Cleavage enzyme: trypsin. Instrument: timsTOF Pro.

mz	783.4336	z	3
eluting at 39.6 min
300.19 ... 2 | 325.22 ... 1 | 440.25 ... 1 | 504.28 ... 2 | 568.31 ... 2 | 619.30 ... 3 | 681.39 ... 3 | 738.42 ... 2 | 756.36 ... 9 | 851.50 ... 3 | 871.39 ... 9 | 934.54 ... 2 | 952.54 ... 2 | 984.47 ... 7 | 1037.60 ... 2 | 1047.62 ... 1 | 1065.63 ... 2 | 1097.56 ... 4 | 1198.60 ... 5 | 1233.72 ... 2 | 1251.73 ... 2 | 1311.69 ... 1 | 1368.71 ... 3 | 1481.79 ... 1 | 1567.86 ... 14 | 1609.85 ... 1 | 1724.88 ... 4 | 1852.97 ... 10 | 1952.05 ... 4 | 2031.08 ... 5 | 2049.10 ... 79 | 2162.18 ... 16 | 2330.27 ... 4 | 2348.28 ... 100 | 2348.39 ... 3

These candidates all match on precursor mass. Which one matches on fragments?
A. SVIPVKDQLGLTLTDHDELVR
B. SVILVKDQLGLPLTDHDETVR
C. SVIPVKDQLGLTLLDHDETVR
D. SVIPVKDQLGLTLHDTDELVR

Final answer: C, SVIPVKDQLGLTLLDHDETVR. b and y ion matches: 15 for A, 7 for B, 19 for C and 15 for D.

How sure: 99%
Explained peaks: 2348.28 p, 2049.10 y18, 2162.18 y19, 1852.97 y16, 871.39 y7, 756.36 y6, 984.47 y8, 2031.08 y18-H2O, 1198.60 y10, 1097.56 y9, 1952.05 y17, 1724.88 y15, 1368.71 y12, 619.30 y5, 681.39 PVKDQL internal, 300.19 b3, 1251.73 b12, 504.28 y4, 1233.72 b12-H2O, 1037.60 b10, 568.31 PVKDQ internal, 1609.85 y14, 1481.79 y13, 1311.69 y11, 440.25 PVKD internal, 325.22 PVK internal